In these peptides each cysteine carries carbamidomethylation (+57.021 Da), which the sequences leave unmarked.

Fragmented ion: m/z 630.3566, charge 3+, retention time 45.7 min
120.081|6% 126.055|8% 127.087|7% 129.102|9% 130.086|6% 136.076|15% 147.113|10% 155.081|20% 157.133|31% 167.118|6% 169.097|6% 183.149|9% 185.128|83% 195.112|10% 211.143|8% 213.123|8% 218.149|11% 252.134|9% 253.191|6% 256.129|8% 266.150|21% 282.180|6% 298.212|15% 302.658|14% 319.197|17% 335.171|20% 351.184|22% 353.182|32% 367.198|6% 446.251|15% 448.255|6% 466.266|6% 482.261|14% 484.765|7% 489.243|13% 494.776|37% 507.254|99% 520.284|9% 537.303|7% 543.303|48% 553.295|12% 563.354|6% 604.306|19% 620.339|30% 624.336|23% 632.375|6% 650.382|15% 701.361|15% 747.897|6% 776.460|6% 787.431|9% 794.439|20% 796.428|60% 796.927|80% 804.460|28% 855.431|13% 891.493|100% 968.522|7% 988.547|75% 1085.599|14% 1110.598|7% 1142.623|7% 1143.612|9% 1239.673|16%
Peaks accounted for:
mz,ion
127.087,PG-CO internal
129.102,y1-H2O
130.086,y1-NH3
136.076,imm. Y
147.113,y1
155.081,PG internal
157.133,a2
167.118,b2-H2O
169.097,PA internal
183.149,LP-CO internal
185.128,b2
195.112,PP internal
211.143,LP internal
218.149,y2
252.134,PGP internal
256.129,PAS internal
266.150,PPA internal
282.180,ALP internal
298.212,b3
319.197,y3
353.182,PPAS internal
446.251,y9 2+
482.261,y4
494.776,y10 2+
507.254,PPASPG internal
543.303,y11 2+
553.295,y5
563.354,b6
620.339,y13 2+
624.336,y6
632.375,b7-H2O
650.382,b7
747.897,y16 2+
794.439,y8
796.428,y17 2+
796.927,y17 2+ iso1
804.460,b9
891.493,y9
988.547,y10
1085.599,y11
1142.623,y12
1239.673,y13
Match: LALPPASPGPPPGLAAYTAK, very high, 99%
Formula: C89H141N21O24
Monoisotopic mass: 1888.0458 Da
Precursor error: +1.1 ppm
Bond coverage: 16 of 19
Order not fixed by the main ion series: L1-A2, P5-A6, G13-L14

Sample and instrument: The sample under study is from Homo sapiens. Fragmentation | HCD.